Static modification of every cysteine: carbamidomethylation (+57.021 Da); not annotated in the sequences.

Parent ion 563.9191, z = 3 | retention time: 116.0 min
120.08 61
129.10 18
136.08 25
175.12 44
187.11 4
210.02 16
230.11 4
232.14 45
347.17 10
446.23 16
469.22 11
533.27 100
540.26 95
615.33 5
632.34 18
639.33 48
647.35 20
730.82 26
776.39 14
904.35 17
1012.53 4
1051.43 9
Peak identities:
175.12	y1
469.22	y3
540.26	y4
639.33	y5
730.82	y11^2
230.11	b2
904.35	b7
1051.43	b8
120.08	F immonium
136.08	Y immonium
Peptide matches:
1. TQCRDENFVAYMR (0.99)
Molecular formula: C70H108N22O23S2
Calculated mass: 1688.7399 Da
Precursor mass error: -2.6 ppm
Explained intensity: 56%
Bonds covered: 6 of 12
From protein: Nicotinate phosphoribosyltransferase (pncB, Q88DF7)
Neutral mass: 1688.735 Da
Residues whose order the peaks leave open: T1-Q2, C3-N7, Y11-M12

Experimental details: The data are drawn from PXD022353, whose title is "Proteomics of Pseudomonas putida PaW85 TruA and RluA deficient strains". Sample organism: Pseudomonas putida KT2440. Cells grown in M9 glucose + casamino acids to mid-log (OD580 ~1.0); whole-cell proteome trypsin digested; label-free LC-MS/MS on Agilent 1200 nanoLC with LTQ Orbitrap XL; MaxQuant/Perseus quantification. The sample: strain: PaW85 (KT2440 isogenic); material: whole cells; genotype: truA deletion; medium: M9 glucose + casamino acids; time: mid-log phase. Proteins were proteolysed with trypsin. MS used: LTQ Orbitrap XL.